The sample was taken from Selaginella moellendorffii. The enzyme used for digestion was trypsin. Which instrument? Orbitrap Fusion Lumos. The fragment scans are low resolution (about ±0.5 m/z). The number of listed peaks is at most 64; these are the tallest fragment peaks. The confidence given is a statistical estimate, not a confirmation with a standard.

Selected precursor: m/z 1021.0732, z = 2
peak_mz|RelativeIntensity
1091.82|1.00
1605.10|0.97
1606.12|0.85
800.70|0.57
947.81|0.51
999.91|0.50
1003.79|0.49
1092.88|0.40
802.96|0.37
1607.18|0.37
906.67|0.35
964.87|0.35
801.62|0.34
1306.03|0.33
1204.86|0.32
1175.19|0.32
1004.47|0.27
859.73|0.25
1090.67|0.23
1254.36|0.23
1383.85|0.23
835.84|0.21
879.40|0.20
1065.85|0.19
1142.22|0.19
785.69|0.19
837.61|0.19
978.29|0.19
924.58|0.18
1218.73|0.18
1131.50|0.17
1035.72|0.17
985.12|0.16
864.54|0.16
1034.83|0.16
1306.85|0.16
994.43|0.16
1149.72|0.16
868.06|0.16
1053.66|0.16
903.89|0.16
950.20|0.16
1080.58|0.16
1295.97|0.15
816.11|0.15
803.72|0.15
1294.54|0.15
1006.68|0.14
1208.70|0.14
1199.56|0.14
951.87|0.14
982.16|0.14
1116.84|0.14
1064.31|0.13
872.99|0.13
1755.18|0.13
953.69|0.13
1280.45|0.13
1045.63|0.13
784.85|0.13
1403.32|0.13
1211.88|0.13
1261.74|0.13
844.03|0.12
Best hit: LPILPTTTIGSFPQTADLR (prob. 0.99)
Mods: none; Calculated mass: 2040.1255 Da; Intensity explained: 40%; Cleavages seen: 9 of 18; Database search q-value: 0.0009; Precursor neutral mass: 2040.132 Da
Fragment ions: y7 (800.70) | y7 M+1 (801.62) | b8 (837.61) | y16²⁺ (859.73) | y8 (947.81) | y18²⁺ (964.87) | y9 (1034.83) | y10 (1091.82) | y10 M+1 (1092.88) | y11 (1204.86) | y12 (1306.03) | y12 M+1 (1306.85) | y15 (1605.10) | y15 M+1 (1606.12)